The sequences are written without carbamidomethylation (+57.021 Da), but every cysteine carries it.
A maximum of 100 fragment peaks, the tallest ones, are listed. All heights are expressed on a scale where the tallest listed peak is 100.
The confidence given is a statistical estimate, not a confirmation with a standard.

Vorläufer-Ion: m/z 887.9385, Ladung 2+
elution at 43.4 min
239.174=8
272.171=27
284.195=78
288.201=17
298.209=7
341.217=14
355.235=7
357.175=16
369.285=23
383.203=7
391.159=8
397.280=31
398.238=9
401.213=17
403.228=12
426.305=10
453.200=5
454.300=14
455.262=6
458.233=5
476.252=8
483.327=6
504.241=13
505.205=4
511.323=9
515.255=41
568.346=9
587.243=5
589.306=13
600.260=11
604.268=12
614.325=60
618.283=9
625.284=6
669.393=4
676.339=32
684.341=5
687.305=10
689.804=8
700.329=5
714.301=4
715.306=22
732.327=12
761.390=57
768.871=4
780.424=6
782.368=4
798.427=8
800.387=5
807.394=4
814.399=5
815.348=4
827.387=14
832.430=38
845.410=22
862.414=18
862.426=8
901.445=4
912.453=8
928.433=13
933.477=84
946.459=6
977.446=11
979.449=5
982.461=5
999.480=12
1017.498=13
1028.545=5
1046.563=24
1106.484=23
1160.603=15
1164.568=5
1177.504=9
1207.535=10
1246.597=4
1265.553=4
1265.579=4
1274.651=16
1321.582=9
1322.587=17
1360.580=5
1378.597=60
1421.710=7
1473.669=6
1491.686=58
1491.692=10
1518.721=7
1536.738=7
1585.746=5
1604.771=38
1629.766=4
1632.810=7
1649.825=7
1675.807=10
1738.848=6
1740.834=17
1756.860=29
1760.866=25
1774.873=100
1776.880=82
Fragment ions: y2 +IR (288.20), y3 +D (403.23), y4 +W (589.31), y5 +S (676.34), y6 +W (862.43), y7 +D (977.45), y8 +E (1106.48), y9 +T (1207.54), y9 2+ (604.27), y11 +GG (1321.58), y12 +G (1378.60), y12 2+ (689.80), y13 +I (1491.69), y14 +L (1604.77), y15 +A (1675.81), b3 +VAL (284.20), b4 +I (397.28), b5 +G (454.30), b6 +G (511.32), b7 +G (568.35), b8 +T (669.39), b9 +E (798.43), y12-H2O (1360.58), y13-H2O (1473.67), b9-H2O (780.42), a4 (369.29), a5 (426.31), a6 (483.33), precursor (1774.87), internal-ALI (298.21), internal-LIGG (341.22), internal-ALIG (355.24)
Best candidate: VALIGGGTEDWSWDIR, 0.99
PTMs: none | Calculated mass: 1773.8686 Da | Precursor mass error: -3.5 ppm | Share of listed intensity explained: 41% | Backbone bonds with an ion: 14 of 15 | Source protein: Methylcrotonyl-CoA carboxylase biotin-containing subunit (CCNA_02250, A0A0H3C9X8) | Residues: 517-532 | Organism: Caulobacter vibrioides

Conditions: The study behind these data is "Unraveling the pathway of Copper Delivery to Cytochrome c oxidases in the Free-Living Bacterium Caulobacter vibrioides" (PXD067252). Sample species: Caulobacter vibrioides NA1000. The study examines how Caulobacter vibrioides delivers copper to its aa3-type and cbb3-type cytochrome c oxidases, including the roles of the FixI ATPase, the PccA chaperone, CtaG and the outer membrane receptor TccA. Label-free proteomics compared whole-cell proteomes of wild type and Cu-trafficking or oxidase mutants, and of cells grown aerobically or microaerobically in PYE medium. Conditions of this sample: strain: NA1000; material: whole cells. Cleaved with trypsin. Instrument used: timsTOF Pro.